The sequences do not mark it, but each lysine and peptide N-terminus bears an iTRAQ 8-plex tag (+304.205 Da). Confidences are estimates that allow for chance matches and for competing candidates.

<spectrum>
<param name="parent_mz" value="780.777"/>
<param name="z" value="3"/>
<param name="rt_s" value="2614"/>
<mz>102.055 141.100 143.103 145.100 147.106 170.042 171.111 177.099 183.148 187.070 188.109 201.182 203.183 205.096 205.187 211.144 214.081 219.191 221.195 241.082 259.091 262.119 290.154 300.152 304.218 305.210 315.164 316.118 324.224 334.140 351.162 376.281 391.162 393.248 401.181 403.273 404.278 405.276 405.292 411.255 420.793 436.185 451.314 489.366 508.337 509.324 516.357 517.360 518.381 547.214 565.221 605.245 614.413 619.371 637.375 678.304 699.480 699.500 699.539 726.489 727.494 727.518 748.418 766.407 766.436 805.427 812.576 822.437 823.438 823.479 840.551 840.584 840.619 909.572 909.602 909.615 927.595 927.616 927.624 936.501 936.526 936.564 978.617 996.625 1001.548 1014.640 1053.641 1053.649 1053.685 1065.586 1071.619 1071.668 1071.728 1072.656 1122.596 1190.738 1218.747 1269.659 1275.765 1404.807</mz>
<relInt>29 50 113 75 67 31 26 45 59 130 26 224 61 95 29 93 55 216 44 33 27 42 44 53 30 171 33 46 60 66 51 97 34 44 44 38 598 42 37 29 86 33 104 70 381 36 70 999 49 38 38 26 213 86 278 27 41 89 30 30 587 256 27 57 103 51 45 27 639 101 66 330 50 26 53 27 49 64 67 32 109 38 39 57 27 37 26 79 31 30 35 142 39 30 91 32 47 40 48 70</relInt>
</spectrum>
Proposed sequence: VLPIISSGFGELGEEGK
How sure: 99%
Alternatives: none in contention
Calculated mass: 2339.3198 Da | Intensity explained: 68% | Bonds covered: 16 of 16 | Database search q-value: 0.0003 | Protein's organism: Thermococcus eurythermalis | Order not shown by the fragments: none
Identified fragments:
y1: 451.314
y2: 508.337
y3: 637.375
y4: 766.436
y5: 823.438
y6: 936.526
y7: 1065.586
y8: 1122.596
y9: 1269.659
b1: 404.278
b2: 517.360
b3: 614.413
b4: 727.494
b5: 840.584
b6: 927.616
b7: 1014.640
b8: 1071.668
b9: 1218.747
b10: 1275.765
b11: 1404.807
y3-H2O: 619.371
y4-H2O: 748.418
y5-H2O: 805.427
b6-H2O: 909.602
b7-H2O: 996.625
b8-H2O: 1053.649
a1: 376.281
a2: 489.366
a4: 699.500
a9: 1190.738
int. LG: 171.111
int. LP-CO: 183.148
int. GE: 187.070
int. GF: 205.096
int. LP: 211.144
int. EE-H2O: 241.082
int. EE: 259.091
int. GFG: 262.119
int. GEL: 300.152
int. FGE: 334.140
int. GFGE: 391.162
int. PIIS: 411.255
imm E: 102.055
tag ion: 305.210

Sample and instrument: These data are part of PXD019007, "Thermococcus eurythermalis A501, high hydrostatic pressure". Origin (species): Thermococcus eurythermalis. Sample details: strain: A501; material: cells; medium: Thermococcales rich medium; genome: CP008887-CP008888. Proteins were proteolysed with trypsin. Mass spectrometer used: TripleTOF 5600.